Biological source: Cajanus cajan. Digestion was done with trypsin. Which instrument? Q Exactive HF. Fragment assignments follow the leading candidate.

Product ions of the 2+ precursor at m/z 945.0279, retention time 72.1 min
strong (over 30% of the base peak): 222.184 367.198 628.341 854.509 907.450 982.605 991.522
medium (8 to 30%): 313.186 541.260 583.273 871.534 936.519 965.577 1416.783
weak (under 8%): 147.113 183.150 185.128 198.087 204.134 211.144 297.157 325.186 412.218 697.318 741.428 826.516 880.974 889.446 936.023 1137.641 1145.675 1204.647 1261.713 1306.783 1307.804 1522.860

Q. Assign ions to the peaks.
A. {"y1": 147.113, "y2": 204.134, "y3": 367.198, "y5": 583.273, "y6": 697.318, "y8": 907.450, "y11": 1261.713, "b6": 628.341, "b7": 741.428, "b8": 854.509, "b9": 982.605, "b12": 1306.783, "b14": 1522.860, "y8-H2O": 889.446, "b9-NH3": 965.577, "a8": 826.516, "p-H2O++": 936.023, "p-NH3++": 936.519, "internal PL-CO": 183.150, "internal PL": 211.144, "internal PLN": 325.186, "internal PLNS": 412.218, "internal PLNSE": 541.260}

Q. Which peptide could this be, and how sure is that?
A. RTVVGDLLKPLNSEYGK
Estimated confidence: almost certain

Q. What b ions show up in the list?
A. b6, b7, b8, b9, b12 and b14.

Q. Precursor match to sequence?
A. Computed m/z 945.0282, giving -0.3 ppm error.

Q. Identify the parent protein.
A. Photosystem II reaction center protein H (psbH, A0A151SXV9), residues 16 to 32.

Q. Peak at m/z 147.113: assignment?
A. The peak at m/z 147.113 is the ion y1, which here means the last residue (K), charge 1+.